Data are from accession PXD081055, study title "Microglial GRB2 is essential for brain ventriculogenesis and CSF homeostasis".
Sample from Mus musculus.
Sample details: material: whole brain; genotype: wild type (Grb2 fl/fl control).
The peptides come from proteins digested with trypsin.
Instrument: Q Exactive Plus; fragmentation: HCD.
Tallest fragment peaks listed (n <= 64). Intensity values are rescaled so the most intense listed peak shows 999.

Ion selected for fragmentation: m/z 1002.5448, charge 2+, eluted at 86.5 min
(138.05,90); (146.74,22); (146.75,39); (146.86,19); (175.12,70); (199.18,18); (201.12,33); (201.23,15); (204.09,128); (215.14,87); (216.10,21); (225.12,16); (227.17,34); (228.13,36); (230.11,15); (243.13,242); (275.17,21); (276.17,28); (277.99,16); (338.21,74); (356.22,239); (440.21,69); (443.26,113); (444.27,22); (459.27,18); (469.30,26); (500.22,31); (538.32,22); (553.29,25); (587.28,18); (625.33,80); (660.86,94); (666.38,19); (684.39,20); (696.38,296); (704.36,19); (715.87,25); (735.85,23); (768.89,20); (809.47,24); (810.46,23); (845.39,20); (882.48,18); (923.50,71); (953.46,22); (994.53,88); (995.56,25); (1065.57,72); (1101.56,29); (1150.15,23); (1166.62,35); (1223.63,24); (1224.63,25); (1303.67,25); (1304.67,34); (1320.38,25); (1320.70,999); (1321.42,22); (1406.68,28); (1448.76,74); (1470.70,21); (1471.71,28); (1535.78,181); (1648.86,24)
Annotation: 175.12 y1; 276.17 y2; 696.38 y6; 809.47 y7; 923.50 y8; 994.53 y9; 1065.57 y10; 1166.62 y11; 1223.63 y12; 1320.70 y13; 660.86 y13^2; 1448.76 y14; 1535.78 y15; 1648.86 y16; 243.13 b2; 356.22 b3; 469.30 b4; 684.39 b6; 1303.67 y13-NH3; 715.87 y14-H2O^2; 225.12 b2-H2O; 338.21 b3-H2O; 538.32 b5-H2O; 666.38 b6-H2O; 215.14 a2; 199.18 internal LL-CO; 201.12 internal LS; 216.10 internal SQ; 227.17 internal LL; 228.13 internal NI; 230.11 internal GTA; 1224.63 y12 M+1; 1304.67 y13-NH3 M+1
Possible peptides:
#1 ELLLSQPGTAANIPSHVTR (confidence 99%)
Calculated monoisotopic mass: 2003.0800 Da
Precursor error: -2.5 ppm
Cleavages seen: 14 of 18
Protein's organism: Mus musculus
Order taken from the database: E1-L2, P14-V17